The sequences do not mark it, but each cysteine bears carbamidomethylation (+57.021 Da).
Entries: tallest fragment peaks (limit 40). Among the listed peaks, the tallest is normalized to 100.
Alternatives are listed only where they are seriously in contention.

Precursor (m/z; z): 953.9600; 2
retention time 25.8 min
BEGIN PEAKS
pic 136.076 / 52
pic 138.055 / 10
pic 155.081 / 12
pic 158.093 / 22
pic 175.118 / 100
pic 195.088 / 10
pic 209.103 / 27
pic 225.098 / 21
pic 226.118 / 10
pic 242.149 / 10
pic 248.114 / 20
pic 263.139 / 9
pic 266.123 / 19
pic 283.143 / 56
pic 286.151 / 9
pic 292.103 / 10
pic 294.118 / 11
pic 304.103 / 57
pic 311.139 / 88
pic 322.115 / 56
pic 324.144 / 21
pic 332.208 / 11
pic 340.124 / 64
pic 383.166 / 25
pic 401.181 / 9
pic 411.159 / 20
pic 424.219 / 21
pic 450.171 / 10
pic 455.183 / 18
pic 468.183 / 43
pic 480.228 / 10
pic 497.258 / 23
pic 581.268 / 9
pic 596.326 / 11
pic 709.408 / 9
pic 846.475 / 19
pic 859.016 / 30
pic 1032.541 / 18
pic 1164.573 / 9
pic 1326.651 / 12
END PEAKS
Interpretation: DSHAGLYMWHLVGHQR (near certain, 99%)
Molecular formula: C85H123N27O22S
Calculated mass: 1905.9057 Da
Intensity explained: 64%
Bond coverage: 10 of 15
Protein match: Secreted and transmembrane protein 1 (SECTM1, Q8WVN6)
Species: Homo sapiens
Neutral mass: 1905.905 Da
Ion assignments:
ion	m/z
y(1)	175.118
y(4)	497.258
y(5)	596.326
y(6)	709.408
y(7)	846.475
y(8)	1032.541
y(10)	1326.651
b(3)	340.124
b(4)	411.159
b(5)	468.183
b(6)	581.268
y(1)-NH3	158.093
y(2)-NH3	286.151
y(4)-NH3	480.228
b(3)-H2O	322.115
b(5)-H2O	450.171
a(4)	383.166
int. GH	195.088
int. HA	209.103
int. SH	225.098
int. AGL	242.149
int. HQ	266.123
int. WH	324.144
int. MWH	455.183
Y immonium	136.076

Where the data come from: Taxon: Homo sapiens. Sample details: material: urinary exosomes. The proteins had been digested by trypsin. Fragmentation method: HCD.